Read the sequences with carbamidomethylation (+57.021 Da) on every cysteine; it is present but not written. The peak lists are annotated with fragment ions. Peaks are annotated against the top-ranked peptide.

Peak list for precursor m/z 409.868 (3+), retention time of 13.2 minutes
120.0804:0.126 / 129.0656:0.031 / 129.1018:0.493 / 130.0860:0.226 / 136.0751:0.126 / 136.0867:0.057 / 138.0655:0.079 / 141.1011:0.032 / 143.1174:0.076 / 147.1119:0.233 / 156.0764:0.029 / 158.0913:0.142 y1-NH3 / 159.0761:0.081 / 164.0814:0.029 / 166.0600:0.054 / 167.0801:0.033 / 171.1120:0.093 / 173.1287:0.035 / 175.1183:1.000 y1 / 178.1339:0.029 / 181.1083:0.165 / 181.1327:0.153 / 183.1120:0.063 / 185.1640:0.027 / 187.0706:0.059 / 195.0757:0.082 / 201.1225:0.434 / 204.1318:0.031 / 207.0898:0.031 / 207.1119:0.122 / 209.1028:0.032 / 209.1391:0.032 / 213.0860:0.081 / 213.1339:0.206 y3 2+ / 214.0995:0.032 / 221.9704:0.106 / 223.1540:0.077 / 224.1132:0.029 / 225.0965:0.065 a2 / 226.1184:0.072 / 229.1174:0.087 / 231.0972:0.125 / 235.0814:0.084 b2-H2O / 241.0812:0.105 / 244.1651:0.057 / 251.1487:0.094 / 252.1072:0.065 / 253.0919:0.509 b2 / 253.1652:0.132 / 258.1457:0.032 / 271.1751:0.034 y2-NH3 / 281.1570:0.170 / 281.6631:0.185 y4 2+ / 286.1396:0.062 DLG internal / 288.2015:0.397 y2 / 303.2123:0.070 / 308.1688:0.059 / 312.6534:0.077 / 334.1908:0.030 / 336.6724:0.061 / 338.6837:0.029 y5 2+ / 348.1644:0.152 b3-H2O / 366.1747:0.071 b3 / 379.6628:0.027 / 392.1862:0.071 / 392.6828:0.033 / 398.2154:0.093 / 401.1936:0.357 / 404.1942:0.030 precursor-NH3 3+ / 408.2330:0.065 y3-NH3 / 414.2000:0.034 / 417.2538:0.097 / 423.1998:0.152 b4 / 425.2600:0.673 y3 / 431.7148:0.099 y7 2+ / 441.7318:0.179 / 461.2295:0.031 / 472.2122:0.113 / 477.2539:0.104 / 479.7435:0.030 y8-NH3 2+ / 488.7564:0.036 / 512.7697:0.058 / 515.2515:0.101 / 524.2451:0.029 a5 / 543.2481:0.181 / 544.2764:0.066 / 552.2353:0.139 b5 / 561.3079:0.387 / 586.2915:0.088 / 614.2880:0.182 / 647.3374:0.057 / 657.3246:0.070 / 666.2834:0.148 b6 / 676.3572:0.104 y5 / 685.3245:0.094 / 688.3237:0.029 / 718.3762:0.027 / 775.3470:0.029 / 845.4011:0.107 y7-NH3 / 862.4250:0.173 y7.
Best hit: HDLGENHHLR
Conf.: near certain
Molecular formula: C51H78N20O16; Theoretical neutral mass: 1226.5905 Da; Explained intensity: 39%; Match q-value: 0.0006; Precursor neutral mass: 1226.582 Da; Peptide ends: one end was not made by the enzyme; Residues the ladder does not order: H1-D2

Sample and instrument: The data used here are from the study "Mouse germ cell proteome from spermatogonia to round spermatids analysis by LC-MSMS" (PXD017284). Biological source: Mus musculus. The proteins were cleaved with trypsin. Fragmentation: HCD; instrument: Q Exactive HF.